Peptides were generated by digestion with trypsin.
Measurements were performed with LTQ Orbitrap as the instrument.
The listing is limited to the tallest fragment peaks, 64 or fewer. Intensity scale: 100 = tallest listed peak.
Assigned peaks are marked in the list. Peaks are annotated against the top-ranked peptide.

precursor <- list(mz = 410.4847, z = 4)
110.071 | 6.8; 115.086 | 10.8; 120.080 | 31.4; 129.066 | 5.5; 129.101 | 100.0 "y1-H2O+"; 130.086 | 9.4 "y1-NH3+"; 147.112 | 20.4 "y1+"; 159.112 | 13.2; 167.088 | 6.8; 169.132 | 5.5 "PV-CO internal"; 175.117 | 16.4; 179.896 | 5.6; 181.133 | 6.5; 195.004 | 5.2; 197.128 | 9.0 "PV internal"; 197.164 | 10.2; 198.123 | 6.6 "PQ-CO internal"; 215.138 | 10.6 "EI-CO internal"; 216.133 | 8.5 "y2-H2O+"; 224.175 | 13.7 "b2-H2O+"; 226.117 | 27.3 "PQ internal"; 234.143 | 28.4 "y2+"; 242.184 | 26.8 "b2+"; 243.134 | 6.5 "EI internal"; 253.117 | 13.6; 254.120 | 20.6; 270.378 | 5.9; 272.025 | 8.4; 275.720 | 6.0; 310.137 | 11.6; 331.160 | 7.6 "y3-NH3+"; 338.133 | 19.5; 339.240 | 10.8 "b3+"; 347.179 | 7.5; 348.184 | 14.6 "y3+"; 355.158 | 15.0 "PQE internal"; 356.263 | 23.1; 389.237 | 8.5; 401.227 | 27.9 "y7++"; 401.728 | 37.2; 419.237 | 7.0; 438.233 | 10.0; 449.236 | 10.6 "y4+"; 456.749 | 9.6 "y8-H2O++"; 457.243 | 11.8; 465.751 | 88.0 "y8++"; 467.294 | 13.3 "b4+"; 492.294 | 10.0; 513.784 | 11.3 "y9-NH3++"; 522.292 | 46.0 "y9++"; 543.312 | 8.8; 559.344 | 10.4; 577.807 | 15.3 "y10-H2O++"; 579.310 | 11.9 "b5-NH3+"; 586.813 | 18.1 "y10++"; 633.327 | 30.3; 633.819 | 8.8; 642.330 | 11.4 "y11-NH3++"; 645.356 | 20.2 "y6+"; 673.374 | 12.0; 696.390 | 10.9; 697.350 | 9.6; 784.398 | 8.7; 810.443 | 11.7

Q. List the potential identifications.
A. KLPQEIERPVTNSK
Conf.: very high, 99%